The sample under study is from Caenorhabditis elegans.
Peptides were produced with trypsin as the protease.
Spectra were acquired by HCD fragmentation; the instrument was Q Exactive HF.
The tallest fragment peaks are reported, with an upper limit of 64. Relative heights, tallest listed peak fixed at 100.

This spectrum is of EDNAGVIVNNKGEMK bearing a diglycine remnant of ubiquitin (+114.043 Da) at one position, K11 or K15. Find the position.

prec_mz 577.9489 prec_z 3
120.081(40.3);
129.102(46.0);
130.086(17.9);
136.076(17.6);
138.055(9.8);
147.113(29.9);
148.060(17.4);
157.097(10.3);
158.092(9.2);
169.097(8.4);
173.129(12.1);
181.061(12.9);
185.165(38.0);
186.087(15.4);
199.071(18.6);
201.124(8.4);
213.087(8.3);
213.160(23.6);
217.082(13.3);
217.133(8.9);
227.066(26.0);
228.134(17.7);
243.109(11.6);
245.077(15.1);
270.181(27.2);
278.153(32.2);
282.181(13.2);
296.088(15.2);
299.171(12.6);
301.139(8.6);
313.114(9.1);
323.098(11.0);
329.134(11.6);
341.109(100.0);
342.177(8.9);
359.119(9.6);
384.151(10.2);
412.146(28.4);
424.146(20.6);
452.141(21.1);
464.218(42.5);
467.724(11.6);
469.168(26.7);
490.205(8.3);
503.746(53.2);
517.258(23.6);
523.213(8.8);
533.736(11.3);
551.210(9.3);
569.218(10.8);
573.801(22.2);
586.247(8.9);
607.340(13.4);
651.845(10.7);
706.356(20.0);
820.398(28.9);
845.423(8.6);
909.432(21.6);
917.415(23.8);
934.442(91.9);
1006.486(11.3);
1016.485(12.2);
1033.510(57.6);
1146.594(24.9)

The ions y1 at 147.113, y2 at 278.153 and y4 at 464.218 fit K11 and not K15. Modified at K11: EDNAGVIVNNK(gg)GEMK.

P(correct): 99%
Labelled peaks:
129.102 y1-H2O
130.086 y1-NH3
147.113 y1
157.097 int(GV)
158.092 int(NA-CO)
185.165 int(VI-CO)
186.087 int(NA)
213.160 int(VI)
217.082 a2
227.066 b2-H2O
228.134 int(AGV)
243.109 int(NAG)
245.077 b2
270.181 int(GVI)
278.153 y2
341.109 b3-H2O
342.177 int(NAGV)
359.119 b3
412.146 b4-H2O
464.218 y4
467.724 y7++
469.168 b5-H2O
517.258 y8++
569.218 b6-NH3
573.801 y9++
586.247 b6
651.845 y11++
706.356 y5
820.398 y6
917.415 y7-NH3
934.442 y7
1016.485 y8-NH3
1033.510 y8
1146.594 y9